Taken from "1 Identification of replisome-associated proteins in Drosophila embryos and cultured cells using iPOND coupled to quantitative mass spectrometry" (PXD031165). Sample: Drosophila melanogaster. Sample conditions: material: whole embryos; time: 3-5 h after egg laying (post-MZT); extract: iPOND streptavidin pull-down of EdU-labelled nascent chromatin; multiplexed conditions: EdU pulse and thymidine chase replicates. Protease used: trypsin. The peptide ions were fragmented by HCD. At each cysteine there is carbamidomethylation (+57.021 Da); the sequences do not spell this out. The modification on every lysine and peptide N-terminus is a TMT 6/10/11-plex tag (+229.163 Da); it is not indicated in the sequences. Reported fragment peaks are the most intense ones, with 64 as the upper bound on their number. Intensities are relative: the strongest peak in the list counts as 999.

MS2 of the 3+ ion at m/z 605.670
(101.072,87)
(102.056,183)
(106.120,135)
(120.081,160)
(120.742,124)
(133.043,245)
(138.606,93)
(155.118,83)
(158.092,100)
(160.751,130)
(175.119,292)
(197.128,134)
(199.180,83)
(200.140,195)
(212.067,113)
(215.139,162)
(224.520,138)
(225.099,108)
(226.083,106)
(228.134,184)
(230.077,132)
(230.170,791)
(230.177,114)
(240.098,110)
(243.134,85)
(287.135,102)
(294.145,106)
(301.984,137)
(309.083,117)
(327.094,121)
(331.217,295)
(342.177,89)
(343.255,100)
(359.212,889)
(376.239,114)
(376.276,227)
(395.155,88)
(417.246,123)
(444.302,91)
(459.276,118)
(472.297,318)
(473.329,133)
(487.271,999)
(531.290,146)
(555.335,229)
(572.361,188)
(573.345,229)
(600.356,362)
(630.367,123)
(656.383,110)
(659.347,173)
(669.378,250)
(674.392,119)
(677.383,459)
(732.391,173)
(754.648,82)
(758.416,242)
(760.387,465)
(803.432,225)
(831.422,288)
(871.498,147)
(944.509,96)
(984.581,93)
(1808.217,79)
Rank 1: EQICALLVQNLER
Est. probability: 99%
Modifications: only the fixed ones
Elemental formula: C75[13C]4H136N21[15N]O24S
Calculated monoisotopic mass: 1813.9923 Da
Explained intensity: 60%
Bond coverage: 11 of 12
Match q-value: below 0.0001
Protein's organism: Drosophila melanogaster
Neutral mass: 1813.988 Da
Residues the ladder does not order: L11-E12
Fragment assignments:
(101.072,87) "Q immonium"
(102.056,183) "E immonium"
(106.120,135) "unknown"
(120.081,160) "unknown"
(120.742,124) "unknown"
(133.043,245) "C(cam) immonium"
(138.606,93) "unknown"
(155.118,83) "unknown"
(158.092,100) "y1-NH3"
(160.751,130) "unknown"
(175.119,292) "y1"
(197.128,134) "unknown"
(199.180,83) "unknown"
(200.140,195) "int(VQ-CO)"
(212.067,113) "unknown"
(215.139,162) "int(LE-CO)"
(224.520,138) "unknown"
(225.099,108) "unknown"
(226.083,106) "unknown"
(228.134,184) "int(VQ)"
(230.077,132) "unknown"
(230.170,791) "intact tag"
(230.177,114) "unknown"
(240.098,110) "unknown"
(243.134,85) "int(LE)"
(287.135,102) "y2-NH3"
(294.145,106) "unknown"
(301.984,137) "unknown"
(309.083,117) "unknown"
(327.094,121) "unknown"
(331.217,295) "a1"
(342.177,89) "int(VQN)"
(343.255,100) "unknown"
(359.212,889) "b1"
(376.239,114) "unknown"
(376.276,227) "unknown"
(395.155,88) "unknown"
(417.246,123) "y3"
(444.302,91) "unknown"
(459.276,118) "a2"
(472.297,318) "unknown"
(473.329,133) "unknown"
(487.271,999) "b2"
(531.290,146) "y4"
(555.335,229) "unknown"
(572.361,188) "a3"
(573.345,229) "unknown"
(600.356,362) "b3"
(630.367,123) "unknown"
(656.383,110) "unknown"
(659.347,173) "y5"
(669.378,250) "unknown"
(674.392,119) "unknown"
(677.383,459) "unknown"
(732.391,173) "a4"
(754.648,82) "unknown"
(758.416,242) "y6"
(760.387,465) "b4"
(803.432,225) "a5"
(831.422,288) "b5"
(871.498,147) "y7"
(944.509,96) "b6"
(984.581,93) "y8"
(1808.217,79) "unknown"